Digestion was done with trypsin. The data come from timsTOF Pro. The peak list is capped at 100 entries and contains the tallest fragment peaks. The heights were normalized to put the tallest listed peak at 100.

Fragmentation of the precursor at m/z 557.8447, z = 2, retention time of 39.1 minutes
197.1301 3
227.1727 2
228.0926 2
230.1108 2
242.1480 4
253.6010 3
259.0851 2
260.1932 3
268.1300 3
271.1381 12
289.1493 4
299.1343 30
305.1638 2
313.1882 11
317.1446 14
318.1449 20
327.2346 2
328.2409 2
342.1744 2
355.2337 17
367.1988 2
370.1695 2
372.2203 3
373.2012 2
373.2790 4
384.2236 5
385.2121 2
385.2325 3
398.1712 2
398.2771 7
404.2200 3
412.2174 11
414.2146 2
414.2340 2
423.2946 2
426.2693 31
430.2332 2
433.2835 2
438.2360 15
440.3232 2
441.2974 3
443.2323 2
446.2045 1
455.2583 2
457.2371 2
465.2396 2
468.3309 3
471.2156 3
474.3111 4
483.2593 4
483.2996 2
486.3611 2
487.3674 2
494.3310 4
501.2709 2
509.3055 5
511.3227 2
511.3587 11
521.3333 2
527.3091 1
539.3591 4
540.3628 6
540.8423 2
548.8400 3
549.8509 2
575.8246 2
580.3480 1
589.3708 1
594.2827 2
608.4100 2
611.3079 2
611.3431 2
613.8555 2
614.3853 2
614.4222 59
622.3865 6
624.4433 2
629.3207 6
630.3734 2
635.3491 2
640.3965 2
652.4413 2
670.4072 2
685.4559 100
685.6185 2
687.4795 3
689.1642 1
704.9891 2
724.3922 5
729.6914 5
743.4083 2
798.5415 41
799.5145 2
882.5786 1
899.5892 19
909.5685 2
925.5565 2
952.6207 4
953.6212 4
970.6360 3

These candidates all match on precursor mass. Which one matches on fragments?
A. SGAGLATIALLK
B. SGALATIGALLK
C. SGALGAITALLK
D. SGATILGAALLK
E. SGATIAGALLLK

E, that is, SGATIAGALLLK.

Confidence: firm
Annotated peaks: y2 260.1932 | y3 373.2790 | y4 486.3611 | y6 614.4222 | y7 685.4559 | y8 798.5415 | y9 899.5892 | y10 970.6360 | b4 317.1446 | b5 430.2332 | b6 501.2709 | b8 629.3207 | y9-17 882.5786 | y9-18(2+) 441.2974 | y10-18 952.6207 | b4-18 299.1343 | b5-18 412.2174 | b6-18 483.2593 | b8-18 611.3079 | b9-18 724.3922 | a4 289.1493 | precursor-18(2+) 548.8400 | internal LL 227.1727 | internal GAT 230.1108 | internal IAG 242.1480 | internal IAGA 313.1882 | internal GALL 355.2337 | y10-18 iso1 953.6212